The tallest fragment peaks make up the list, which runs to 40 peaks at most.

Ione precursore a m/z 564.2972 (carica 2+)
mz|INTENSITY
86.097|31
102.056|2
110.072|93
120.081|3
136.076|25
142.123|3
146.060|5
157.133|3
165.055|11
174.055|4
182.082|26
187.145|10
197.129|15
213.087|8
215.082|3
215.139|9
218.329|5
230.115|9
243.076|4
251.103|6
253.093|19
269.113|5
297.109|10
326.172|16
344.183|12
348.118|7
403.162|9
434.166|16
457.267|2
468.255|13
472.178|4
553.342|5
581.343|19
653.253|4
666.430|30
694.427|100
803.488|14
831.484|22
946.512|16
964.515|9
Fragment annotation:
ion	m/z
y1	182.082
y2	297.109
y3	434.166
b4	468.255
b5	581.343
b6	694.427
b7	831.484
b8	946.512
a2	197.129
a5	553.342
a6	666.430
a7	803.488
internal HD	253.093
Imm-L/I	86.097
Imm-H	110.072
Imm-Y	136.076
Hits:
#1 [Gln->pyro-Glu]-QLSRLLHDY: confident, 99%
Modified residues: cyclisation to pyroglutamate on the N-terminus | Molecular formula: C51H78N14O15 | Theoretical neutral mass: 1126.5771 Da | Intensity explained: 75% | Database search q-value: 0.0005 | Measured neutral mass: 1126.580 Da

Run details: In terms of species, the sample is from Homo sapiens. Sample conditions: extract: MHC class I immunoprecipitated peptides. No enzymatic digestion preceded the measurement of these peptides. Data acquired on orbitrap.